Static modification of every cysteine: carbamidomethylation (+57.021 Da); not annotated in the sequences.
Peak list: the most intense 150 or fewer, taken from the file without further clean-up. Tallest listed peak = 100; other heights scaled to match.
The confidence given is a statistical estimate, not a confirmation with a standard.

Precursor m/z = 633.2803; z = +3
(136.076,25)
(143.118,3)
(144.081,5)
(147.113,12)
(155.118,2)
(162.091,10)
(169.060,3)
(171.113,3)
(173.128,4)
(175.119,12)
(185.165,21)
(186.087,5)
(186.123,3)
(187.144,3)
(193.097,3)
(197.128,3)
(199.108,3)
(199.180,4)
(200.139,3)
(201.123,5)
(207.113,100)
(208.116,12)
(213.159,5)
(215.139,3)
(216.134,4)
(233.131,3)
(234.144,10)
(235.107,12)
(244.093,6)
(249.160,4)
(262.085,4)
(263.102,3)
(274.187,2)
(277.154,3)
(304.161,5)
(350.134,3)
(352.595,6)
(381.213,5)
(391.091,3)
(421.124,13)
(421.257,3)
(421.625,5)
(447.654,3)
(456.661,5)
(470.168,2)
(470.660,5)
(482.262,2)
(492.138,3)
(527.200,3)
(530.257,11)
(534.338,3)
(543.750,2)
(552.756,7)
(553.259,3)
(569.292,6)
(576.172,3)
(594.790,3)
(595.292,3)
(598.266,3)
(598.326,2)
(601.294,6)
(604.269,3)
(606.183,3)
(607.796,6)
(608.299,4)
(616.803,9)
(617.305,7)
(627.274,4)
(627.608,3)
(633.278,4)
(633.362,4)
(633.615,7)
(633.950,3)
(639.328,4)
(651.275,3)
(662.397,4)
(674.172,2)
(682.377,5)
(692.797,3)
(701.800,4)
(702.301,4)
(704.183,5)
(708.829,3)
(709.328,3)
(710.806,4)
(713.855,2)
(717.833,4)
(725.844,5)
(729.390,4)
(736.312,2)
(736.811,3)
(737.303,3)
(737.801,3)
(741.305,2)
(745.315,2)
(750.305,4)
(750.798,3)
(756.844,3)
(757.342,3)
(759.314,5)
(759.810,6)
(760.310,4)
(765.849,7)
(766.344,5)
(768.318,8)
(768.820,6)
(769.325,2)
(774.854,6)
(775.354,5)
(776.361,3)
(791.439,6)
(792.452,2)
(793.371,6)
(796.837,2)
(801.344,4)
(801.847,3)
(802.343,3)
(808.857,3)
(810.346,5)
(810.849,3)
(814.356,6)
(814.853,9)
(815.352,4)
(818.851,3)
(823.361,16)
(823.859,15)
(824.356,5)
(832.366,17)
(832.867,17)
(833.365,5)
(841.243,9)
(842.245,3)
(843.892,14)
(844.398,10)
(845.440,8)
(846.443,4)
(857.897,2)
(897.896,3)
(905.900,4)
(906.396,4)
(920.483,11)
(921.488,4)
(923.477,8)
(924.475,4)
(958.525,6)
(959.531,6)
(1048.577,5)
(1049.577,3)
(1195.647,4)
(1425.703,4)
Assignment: SFDNSDHVIYLSTFSK with a calcium ion in place of two protons (+37.947 Da); the site is not settled - probable
Observed mass: 1896.819 Da
Annotation: 147.113 = y1 +K; 234.144 = y2 +S; 381.213 = y3 +F; 482.262 = y4 +T; 569.292 = y5 +S; 682.377 = y6 +L; 845.440 = y7 +Y; 958.525 = y8 +I; 717.833 = y12^2; 774.854 = y13^2 +N; 832.366 = y14^2 +D; 905.900 = y15^2 +F; 604.269 = y15^3; 235.107 = b2 +SF; 350.134 = b3 +D; 704.183 = b6 +NSD(ca); 841.243 = b7 +H; 421.124 = b7^2; 470.660 = b8^2 +V; 527.200 = b9^2 +I; 759.314 = b13^2; 216.134 = y2-18; 708.829 = y12-18^2; 765.849 = y13-18^2; 823.361 = y14-18^2; 750.305 = b13-18^2; 750.798 = b13-17^2; 207.113 = a2; 627.274 = precursor-18^3; 633.278 = precursor^3; 173.128 = internal LS-28; 185.165 = internal VI-28; 201.123 = internal LS; 213.159 = internal VI; 249.160 = internal IY-28; 263.102 = internal FD; 277.154 = internal IY; 136.076 = Imm-Y; 208.116 = a2+i; 421.625 = b7^2+i; 627.608 = precursor-18^3+i; 633.615 = precursor^3+i; 633.950 = precursor^3+2i; 709.328 = y12-18^2+i; 759.810 = b13^2+i; 760.310 = b13^2+2i; 766.344 = y13-18^2+i; 775.354 = y13^2+i; 823.859 = y14-18^2+i; 824.356 = y14-18^2+2i; 832.867 = y14^2+i; 833.365 = y14^2+2i; 842.245 = b7+i; 846.443 = y7+i; 906.396 = y15^2+i; 959.531 = y8+i

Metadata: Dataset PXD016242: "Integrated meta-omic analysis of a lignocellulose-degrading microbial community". Sample conditions: organism: SEM1b microbial consortium (Ruminiclostridium thermocellum, Coprothermobacter proteolyticus, Methanothermobacter thermautotrophicus and others); material: cells from culture; medium: spruce cellulose medium; time: 13 h. Protein cleavage by trypsin. The fragmentation method was HCD, and the measurements were made on Q Exactive.